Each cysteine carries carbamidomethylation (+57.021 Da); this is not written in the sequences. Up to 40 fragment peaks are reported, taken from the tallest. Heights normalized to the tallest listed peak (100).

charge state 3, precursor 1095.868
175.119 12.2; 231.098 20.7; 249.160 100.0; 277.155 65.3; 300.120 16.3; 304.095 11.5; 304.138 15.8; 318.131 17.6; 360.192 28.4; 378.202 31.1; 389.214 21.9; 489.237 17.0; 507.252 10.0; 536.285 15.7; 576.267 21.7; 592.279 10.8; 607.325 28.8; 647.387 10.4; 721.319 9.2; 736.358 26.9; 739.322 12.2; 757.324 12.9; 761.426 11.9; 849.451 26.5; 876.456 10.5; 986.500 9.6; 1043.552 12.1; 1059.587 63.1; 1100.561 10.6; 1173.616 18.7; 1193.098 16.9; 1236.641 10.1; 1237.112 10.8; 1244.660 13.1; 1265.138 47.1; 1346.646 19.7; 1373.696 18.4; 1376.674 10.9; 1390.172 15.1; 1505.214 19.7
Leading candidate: YLTESYGSGQDIDDRIVEANPLLEAFGNAK
Match confidence: 99%
Modified residues: none
Elemental formula: C144H221N37O51
Explained intensity: 84%
Bond coverage: 18 of 29
Observed mass: 3284.582 Da
Order not fixed by the main ion series: Y1-L2, G9-Q10, D11-I12, D13-V17, P21-L22, G27-K30
Fragment assignments: 231.098 -> internal TE | 249.160 -> a2 | 277.155 -> b2 | 300.120 -> internal TES-H2O | 318.131 -> internal TES | 360.192 -> b3-H2O | 378.202 -> b3 | 389.214 -> y4 | 489.237 -> b4-H2O | 507.252 -> b4 | 536.285 -> y5 | 576.267 -> b5-H2O | 607.325 -> y6 | 736.358 -> y7 | 739.322 -> b6-H2O | 849.451 -> y8 | 986.500 -> y18++ | 1059.587 -> y10 | 1100.561 -> y20++ | 1173.616 -> y11 | 1193.098 -> y22++ | 1236.641 -> y23++ | 1244.660 -> y12 | 1265.138 -> y24++ | 1346.646 -> y25++ | 1373.696 -> y13 | 1390.172 -> y26++ | 1505.214 -> y28++

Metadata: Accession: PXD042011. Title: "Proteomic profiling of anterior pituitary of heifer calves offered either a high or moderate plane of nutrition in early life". Organism: Bos taurus. The sample: material: anterior pituitary; time: 21 weeks of age. The digest was prepared with trypsin. The spectra come from Q Exactive HF, and fragmentation was by HCD.